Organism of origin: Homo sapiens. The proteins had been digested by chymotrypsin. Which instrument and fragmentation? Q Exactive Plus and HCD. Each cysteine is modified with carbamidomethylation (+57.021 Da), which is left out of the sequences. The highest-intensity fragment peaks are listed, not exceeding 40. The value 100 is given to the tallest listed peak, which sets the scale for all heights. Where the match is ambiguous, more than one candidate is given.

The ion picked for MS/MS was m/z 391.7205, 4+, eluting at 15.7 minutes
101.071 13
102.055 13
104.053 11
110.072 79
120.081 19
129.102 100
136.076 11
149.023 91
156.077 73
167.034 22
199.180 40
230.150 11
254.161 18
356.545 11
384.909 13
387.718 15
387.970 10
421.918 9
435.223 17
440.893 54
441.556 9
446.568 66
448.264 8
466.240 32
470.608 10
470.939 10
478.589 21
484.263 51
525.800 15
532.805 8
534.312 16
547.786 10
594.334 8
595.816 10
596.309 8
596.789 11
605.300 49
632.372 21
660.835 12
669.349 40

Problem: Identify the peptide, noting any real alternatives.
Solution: LIKDRETNKSRGF
Estimated confidence: 99%
Runners-up: none in contention

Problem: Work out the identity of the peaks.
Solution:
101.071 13 ?
102.055 13 imm. E
104.053 11 ?
110.072 79 ?
120.081 19 imm. F
129.102 100 ?
136.076 11 ?
149.023 91 ?
156.077 73 ?
167.034 22 ?
199.180 40 a2
230.150 11 ?
254.161 18 ?
356.545 11 ?
384.909 13 ?
387.718 15 ?
387.970 10 ?
421.918 9 ?
435.223 17 ?
440.893 54 ?
441.556 9 ?
446.568 66 y11³⁺
448.264 8 ?
466.240 32 y4
470.608 10 ?
470.939 10 ?
478.589 21 ?
484.263 51 y12³⁺
525.800 15 ?
532.805 8 ?
534.312 16 ?
547.786 10 y9²⁺
594.334 8 y5
595.816 10 ?
596.309 8 ?
596.789 11 y10-NH3²⁺
605.300 49 y10²⁺
632.372 21 ?
660.835 12 y11-NH3²⁺
669.349 40 y11²⁺

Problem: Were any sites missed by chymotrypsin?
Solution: Cleavage did not occur after L1; the total is 1.

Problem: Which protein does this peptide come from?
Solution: RNA binding motif protein, X-linked-like-1 (RBMXL1, Q96E39), residues 39 to 51.

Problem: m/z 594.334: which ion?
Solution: That peak, m/z 594.334, is y5: the last 5 residues (KSRGF), charge 1+.